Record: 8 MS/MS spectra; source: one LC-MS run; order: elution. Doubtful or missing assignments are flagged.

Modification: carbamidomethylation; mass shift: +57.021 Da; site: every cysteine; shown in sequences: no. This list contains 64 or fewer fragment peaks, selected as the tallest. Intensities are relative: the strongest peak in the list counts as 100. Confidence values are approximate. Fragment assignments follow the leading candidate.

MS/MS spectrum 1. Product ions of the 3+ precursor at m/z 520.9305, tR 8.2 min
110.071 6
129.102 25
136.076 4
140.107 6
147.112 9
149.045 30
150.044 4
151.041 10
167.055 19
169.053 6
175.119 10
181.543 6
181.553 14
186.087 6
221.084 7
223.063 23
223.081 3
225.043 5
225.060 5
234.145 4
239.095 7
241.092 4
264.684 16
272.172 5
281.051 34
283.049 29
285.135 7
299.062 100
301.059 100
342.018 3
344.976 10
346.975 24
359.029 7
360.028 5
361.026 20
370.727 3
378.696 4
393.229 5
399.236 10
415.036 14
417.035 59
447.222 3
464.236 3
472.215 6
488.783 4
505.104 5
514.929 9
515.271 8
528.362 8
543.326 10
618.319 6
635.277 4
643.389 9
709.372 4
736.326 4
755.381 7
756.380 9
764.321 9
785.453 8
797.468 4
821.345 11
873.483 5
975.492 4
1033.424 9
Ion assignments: 175.119 [y1 +R] | 272.172 [y2 +P] | 528.362 [y4 +KK] | 264.684 [y4^2] | 643.389 [y5 +N(+0.98)] | 370.727 [y6^2 +P] | 797.468 [y7 +G] | 399.236 [y7^2] | 472.215 [b4] | 635.277 [b5 +Y] | 764.321 [b6 +E] | 821.345 [b7 +G] | 1033.424 [b9 +PN(+0.98)] | 736.326 [a6] | 514.929 [p-H2O^3] | 136.076 [immonium Y]
Hits:
* GREEYEGPN(+0.98)KKPR (probable, 90%)
Elemental formula: C66H105N21O23 | Monoisotopic mass: 1559.7692 Da | Precursor error: +0.3 ppm | Source protein: Splicing factor, proline- and glutamine-rich (SFPQ, P23246) | Measured neutral mass: 1559.770 Da

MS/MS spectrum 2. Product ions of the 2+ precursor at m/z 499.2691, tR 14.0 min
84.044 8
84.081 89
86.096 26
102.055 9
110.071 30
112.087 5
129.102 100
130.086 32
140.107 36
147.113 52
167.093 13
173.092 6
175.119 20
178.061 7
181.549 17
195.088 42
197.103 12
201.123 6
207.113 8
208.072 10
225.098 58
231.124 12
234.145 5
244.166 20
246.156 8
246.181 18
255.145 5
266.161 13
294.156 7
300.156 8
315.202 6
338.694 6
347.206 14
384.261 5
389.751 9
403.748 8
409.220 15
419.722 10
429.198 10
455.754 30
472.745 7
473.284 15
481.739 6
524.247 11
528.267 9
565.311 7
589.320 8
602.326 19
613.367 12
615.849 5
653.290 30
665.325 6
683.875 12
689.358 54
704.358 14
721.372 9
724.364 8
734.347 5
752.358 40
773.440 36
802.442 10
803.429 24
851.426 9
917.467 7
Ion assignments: 147.113 [y1 +K] | 246.181 [y2 +V] | 589.320 [y5 +DEV] | 773.440 [y6 +K(+56.03)] | 455.754 [y7^2 +H] | 225.098 [b2 +SH] | 409.220 [b3 +K(+56.03)] | 524.247 [b4 +D] | 653.290 [b5 +E] | 752.358 [b6 +V] | 851.426 [b7 +V] | 129.102 [y1-H2O] | 130.086 [y1-NH3] | 734.347 [b6-H2O] | 197.103 [a2] | 724.364 [a6] | 429.198 [internal-K(+56.03)DE] | 528.267 [internal-K(+56.03)DEV] | 84.044 [immonium E-H2O] | 84.081 [immonium K-NH3] | 102.055 [immonium E] | 110.071 [immonium H]
Hits:
* SHK(+56.03)DEVVK (probable, 90%)
Elemental formula: C43H72N12O15 | Monoisotopic mass: 996.5240 Da | Precursor error: -0.4 ppm | Source protein: Ras GTPase-activating-like protein IQGAP1 (IQGAP1, P46940) | Measured neutral mass: 996.524 Da

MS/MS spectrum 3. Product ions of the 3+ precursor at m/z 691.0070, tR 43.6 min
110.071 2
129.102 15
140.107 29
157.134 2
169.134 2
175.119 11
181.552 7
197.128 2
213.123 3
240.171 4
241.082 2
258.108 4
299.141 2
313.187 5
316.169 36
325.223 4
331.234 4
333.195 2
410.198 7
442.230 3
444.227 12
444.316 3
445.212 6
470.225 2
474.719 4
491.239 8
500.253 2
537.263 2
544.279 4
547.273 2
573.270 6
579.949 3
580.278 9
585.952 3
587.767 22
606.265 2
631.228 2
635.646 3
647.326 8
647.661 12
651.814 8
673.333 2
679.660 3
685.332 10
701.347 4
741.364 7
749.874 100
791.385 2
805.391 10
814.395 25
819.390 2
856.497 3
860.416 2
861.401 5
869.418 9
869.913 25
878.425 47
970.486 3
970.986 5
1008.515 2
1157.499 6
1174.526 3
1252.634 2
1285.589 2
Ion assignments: 175.119 [y1 +R] | 491.239 [y4 +MAN] | 606.265 [y5 +D] | 819.390 [y7 +GR] | 410.198 [y7^2] | 474.719 [y8^2 +E] | 1174.526 [y10 +PE] | 587.767 [y10^2] | 651.814 [y11^2 +K] | 701.347 [y12^2 +V] | 749.874 [y13^2 +P] | 814.395 [y14^2 +E] | 878.425 [y15^2 +Q] | 585.952 [y15^3] | 970.486 [y16^2 +K(+56.03)] | 647.326 [y16^3] | 316.169 [b2 +MK(+56.03)] | 444.227 [b3 +Q] | 573.270 [b4 +E] | 1252.634 [b10] | 1157.499 [y10-NH3] | 1285.589 [y11-NH3] | 741.364 [y13-NH3^2] | 805.391 [y14-H2O^2] | 869.418 [y15-H2O^2] | 869.913 [y15-NH3^2] | 299.141 [b2-NH3] | 685.332 [p-NH3^3] | 169.134 [internal-PV-CO] | 197.128 [internal-PV] | 258.108 [internal-QE] | 313.187 [internal-K(+56.03)Q] | 325.223 [internal-PVK] | 442.230 [internal-K(+56.03)QE] | 647.661 [y16^3+i] | 970.986 [y16^2+i]
Hits:
* MK(+56.03)QEPVKPEEGRDMANR (probable, 90%)
Elemental formula: C85H143N27O29S2 | Monoisotopic mass: 2069.9986 Da | Precursor error: +0.3 ppm | Source protein: Transforming protein RhoA (RHOA, P61586) | Measured neutral mass: 2069.999 Da

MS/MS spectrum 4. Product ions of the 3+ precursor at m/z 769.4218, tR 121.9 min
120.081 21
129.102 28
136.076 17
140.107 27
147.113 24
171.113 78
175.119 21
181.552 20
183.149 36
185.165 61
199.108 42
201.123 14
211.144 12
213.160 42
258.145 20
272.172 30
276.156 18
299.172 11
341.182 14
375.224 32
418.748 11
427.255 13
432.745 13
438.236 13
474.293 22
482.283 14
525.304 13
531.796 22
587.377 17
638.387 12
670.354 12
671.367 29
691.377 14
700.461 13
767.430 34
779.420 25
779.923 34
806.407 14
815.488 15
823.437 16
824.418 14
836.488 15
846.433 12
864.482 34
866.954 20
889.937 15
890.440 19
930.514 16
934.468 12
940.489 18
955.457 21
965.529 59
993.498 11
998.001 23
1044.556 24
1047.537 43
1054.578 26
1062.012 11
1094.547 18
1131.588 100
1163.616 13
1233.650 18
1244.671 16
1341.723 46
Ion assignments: 147.113 [y1 +K] | 276.156 [y2 +E] | 375.224 [y3 +V] | 474.293 [y4 +V] | 587.377 [y5 +L] | 700.461 [y6 +L] | 815.488 [y7 +D] | 930.514 [y8 +D] | 1044.556 [y9 +N] | 1131.588 [y10 +S] | 1244.671 [y11 +I] | 1341.723 [y12 +P] | 671.367 [y12^2] | 1054.578 [y18^2] | 199.108 [b2 +TP] | 836.488 [b7] | 418.748 [b7^2] | 965.529 [b8 +E] | 531.796 [b9^2 +P] | 129.102 [y1-H2O] | 258.145 [y2-H2O] | 171.113 [a2] | 183.149 [internal-PI-CO] | 185.165 [internal-LV-CO] | 201.123 [internal-IS] | 211.144 [internal-PI] | 213.160 [internal-LV] | 341.182 [internal-PDK] | 427.255 [internal-K(+56.03)LE] | 438.236 [internal-PPDK] | 525.304 [internal-PDKK(+56.03)] | 638.387 [internal-PDKK(+56.03)L] | 767.430 [internal-PDKK(+56.03)LE]
Hits:
* TPPDKK(+56.03)LEPISNDDLLVVEK (uncertain, 45%)
* TPPDK(+56.03)KLEPISNDDLLVVEK (uncertain, 40%)
Source protein: Myoferlin (MYOF, Q9NZM1) | Measured neutral mass: 2305.244 Da

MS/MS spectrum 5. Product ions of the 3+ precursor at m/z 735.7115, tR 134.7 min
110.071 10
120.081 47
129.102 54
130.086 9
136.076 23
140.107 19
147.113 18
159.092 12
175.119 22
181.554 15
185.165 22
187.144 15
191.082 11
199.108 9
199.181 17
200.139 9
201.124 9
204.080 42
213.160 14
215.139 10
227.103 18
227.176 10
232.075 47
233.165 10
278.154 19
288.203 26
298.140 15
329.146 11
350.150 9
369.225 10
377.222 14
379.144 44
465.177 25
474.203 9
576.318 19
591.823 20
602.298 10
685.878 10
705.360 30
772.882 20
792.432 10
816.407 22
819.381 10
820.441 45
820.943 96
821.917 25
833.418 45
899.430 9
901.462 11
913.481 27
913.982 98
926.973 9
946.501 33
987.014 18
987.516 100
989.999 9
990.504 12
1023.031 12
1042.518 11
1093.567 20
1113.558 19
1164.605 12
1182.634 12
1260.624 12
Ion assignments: 175.119 [y1 +R] | 288.203 [y2 +L] | 820.441 [y15^2] | 913.481 [y16^2 +W] | 987.014 [y17^2 +F] | 232.075 [b2 +CA] | 379.144 [b3 +F] | 204.080 [a2] | 120.081 [immonium F] | 159.092 [immonium W] | 820.943 [y15^2+i] | 913.982 [y16^2+i] | 987.516 [y17^2+i]
Hits:
* CAFWGNVEVGRDVTVPELR as its M+1 isotope (uncertain, 45%)
* CAFWGN(+0.98)VEVGRDVTVPELR (outside chance, 10%)
* another sequence or form (uncertain, 45%)
Measured neutral mass: 2204.113 Da (M+1 peak)

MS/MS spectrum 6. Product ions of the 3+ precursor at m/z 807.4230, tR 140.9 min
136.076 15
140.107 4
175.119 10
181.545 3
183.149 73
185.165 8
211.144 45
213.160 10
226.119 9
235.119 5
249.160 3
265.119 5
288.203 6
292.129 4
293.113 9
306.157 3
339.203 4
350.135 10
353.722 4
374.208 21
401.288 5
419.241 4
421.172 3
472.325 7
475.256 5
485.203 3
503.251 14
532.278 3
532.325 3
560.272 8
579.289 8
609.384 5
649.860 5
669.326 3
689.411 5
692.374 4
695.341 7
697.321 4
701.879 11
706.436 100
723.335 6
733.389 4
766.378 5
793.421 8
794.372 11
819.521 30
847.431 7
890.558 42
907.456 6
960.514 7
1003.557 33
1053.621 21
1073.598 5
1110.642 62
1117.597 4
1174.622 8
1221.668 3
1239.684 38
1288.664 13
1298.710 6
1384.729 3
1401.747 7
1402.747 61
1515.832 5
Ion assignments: 733.389 [y5] | 847.431 [y6 +N] | 960.514 [y7 +I] | 1073.598 [y8 +I] | 1298.710 [y10 +PQ] | 649.860 [y10^2] | 136.076 [immonium Y]
Hits:
* LSGSNPYTTVTPQIINSKWEK(+56.03) as its M+1 isotope (uncertain, 40%)
* another sequence or form (uncertain, 60%)
Measured neutral mass: 2419.247 Da (M+1 peak)

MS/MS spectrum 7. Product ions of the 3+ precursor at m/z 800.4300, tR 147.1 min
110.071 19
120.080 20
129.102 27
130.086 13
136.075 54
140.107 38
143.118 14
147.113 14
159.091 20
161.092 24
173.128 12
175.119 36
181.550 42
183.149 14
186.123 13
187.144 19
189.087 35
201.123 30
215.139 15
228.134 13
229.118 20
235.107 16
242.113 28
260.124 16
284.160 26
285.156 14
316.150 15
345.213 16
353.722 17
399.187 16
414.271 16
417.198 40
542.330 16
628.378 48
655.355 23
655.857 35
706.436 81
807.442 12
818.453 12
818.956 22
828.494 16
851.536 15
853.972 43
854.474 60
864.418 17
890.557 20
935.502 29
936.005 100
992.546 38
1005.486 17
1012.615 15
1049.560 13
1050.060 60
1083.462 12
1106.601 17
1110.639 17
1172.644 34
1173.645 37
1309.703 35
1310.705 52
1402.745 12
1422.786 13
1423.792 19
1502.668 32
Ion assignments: 175.119 [y1 +R] | 628.378 [y6] | 828.494 [y8 +SL] | 1012.615 [y9 +K(+56.03)] | 1172.644 [y10 +C] | 1309.703 [y11 +H] | 655.355 [y11^2] | 1422.786 [y12 +I] | 818.453 [y14^2 +NV] | 853.972 [y15^2 +A] | 935.502 [y16^2 +Y] | 1049.560 [y18^2 +DL] | 189.087 [b2 +TS] | 417.198 [b4 +LD] | 284.160 [b3-H2O] | 399.187 [b4-H2O] | 161.092 [a2] | 285.156 [internal-ANV] | 316.150 [internal-SLD] | 110.071 [immonium H] | 136.075 [immonium Y] | 655.857 [y11^2+i] | 818.956 [y14^2+i] | 854.474 [y15^2+i] | 1173.645 [y10+i] | 1310.705 [y11+i] | 1423.792 [y12+i]
Hits:
* TSLDLYANVIHCK(+56.03)SLPGVVTR (probable, 90%)
Elemental formula: C106H175N29O32S | Monoisotopic mass: 2398.2679 Da | Precursor error: +0.1 ppm | Source protein: Isocitrate dehydrogenase [NAD] subunit gamma, mitochondrial (IDH3G, P51553) | Measured neutral mass: 2398.268 Da

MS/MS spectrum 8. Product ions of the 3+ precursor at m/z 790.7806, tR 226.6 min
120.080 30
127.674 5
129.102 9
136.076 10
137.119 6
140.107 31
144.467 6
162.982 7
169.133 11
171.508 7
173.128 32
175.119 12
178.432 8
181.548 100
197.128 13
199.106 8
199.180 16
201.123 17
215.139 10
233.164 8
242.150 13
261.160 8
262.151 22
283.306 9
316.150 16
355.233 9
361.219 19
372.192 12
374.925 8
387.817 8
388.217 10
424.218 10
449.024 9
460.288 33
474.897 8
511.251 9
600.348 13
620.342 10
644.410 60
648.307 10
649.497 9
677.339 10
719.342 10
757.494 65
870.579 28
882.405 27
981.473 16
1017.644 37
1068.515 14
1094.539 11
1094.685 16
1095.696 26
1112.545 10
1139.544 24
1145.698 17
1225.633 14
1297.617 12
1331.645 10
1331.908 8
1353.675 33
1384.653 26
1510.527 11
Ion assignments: 175.119 [y1 +R] | 262.151 [y2 +S] | 361.219 [y3 +V] | 460.288 [y4 +V] | 644.410 [y5 +K(+56.03)] | 757.494 [y6 +I] | 870.579 [y7 +L] | 1017.644 [y8 +F] | 1145.698 [y9 +Q] | 201.123 [b2 +SI] | 316.150 [b3 +D] | 1112.545 [b10] | 1225.633 [b11 +L] | 1094.539 [b10-H2O] | 173.128 [a2] | 197.128 [internal-TL-H2O] | 215.139 [internal-TL] | 233.164 [internal-FL-CO] | 242.150 [internal-LQ] | 261.160 [internal-FL] | 355.233 [internal-GLK(+56.03)] | 120.080 [immonium F]
Hits:
* SIDPGLK(+56.03)EDTLQFLIK(+56.03)VVSR (favoured, 80%)
* another sequence or form (outside chance, 20%)
Measured neutral mass: 2369.320 Da

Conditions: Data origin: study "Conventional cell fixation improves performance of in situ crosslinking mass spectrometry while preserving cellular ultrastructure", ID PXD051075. The study's record names Escherichia coli and Homo sapiens. Sample conditions: strain: A549; material: cells; treatment: no fixation; dose: 1 mM labeling reagent; time: 30 min labeling; medium: Ham's F-12K with 10% FBS. Proteins were digested with trypsin. Spectra from Orbitrap Eclipse, fragmentation method HCD.